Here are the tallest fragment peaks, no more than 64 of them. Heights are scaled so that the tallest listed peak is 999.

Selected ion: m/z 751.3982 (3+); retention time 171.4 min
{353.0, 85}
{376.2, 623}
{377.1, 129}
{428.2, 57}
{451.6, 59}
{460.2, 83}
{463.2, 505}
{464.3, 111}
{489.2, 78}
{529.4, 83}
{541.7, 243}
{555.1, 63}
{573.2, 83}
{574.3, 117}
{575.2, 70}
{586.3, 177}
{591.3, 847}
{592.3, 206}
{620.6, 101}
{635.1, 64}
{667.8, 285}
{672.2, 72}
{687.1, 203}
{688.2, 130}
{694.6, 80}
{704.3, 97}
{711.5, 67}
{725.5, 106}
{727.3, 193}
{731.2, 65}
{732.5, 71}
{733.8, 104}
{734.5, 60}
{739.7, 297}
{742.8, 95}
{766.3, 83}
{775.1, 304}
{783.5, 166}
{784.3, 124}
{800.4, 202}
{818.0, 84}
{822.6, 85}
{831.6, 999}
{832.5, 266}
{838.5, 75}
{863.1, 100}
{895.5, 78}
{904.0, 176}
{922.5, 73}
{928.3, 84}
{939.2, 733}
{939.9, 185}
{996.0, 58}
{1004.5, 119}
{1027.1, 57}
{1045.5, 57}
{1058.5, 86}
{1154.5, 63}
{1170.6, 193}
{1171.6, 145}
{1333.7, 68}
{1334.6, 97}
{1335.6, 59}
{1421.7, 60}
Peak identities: y(1) = 376.2, y(1) 13C = 377.1, b(4)-H2O = 428.2, y(6)^2+ = 460.2, y(2) = 463.2, y(2) 13C = 464.3, b(9)^2+ = 529.4, y(7)^2+ = 541.7, y(3)-NH3 = 574.3, b(10)^2+ = 586.3, y(3) = 591.3, y(3) 13C = 592.3, b(11)^2+ = 667.8, b(6) = 687.1, y(4) = 704.3, y(10)^2+ = 727.3, b(13)^2+ = 775.1, y(11)^2+ = 783.5, b(7) = 800.4, b(14)-H2O^2+ = 822.6, b(14)^2+ = 831.6, y(5) = 832.5, y(13)^2+ = 904.0, b(8) = 928.3, b(16)^2+ = 939.2, y(15)^2+ = 1004.5, b(10) = 1170.6, b(10) 13C = 1171.6, b(11) = 1333.7
Putative peptide: NMAEQIIQEIYSQIQSK(tmt)
Est. probability: 99%
Other possibilities: n/a
PTMs: a TMT 6/10/11-plex tag on K17; Elemental formula: C95[13C]4H163N24[15N]O32S; Monoisotopic mass: 2251.1721 Da; Intensity explained: 71%; Cleavages seen: 13 of 16; Protein match: Transketolase (TKT, P29401); Residues: 265-281; Organism: Homo sapiens; Measured neutral mass: 2251.173 Da; Order not shown by the fragments: N1-M2, A3-E4, Q5-I6

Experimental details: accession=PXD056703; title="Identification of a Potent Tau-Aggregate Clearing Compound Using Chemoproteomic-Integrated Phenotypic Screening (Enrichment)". Species of origin: Homo sapiens. Sample conditions: strain: SH-SY5Y; material: cell lysate; extract: streptavidin enrichment of probe-labelled proteins. Enzymatic digestion was performed using trypsin. Acquisition details: instrument Orbitrap Fusion Lumos, fragmentation CID. Fragments were measured at unit resolution, so match them within 0.5 m/z.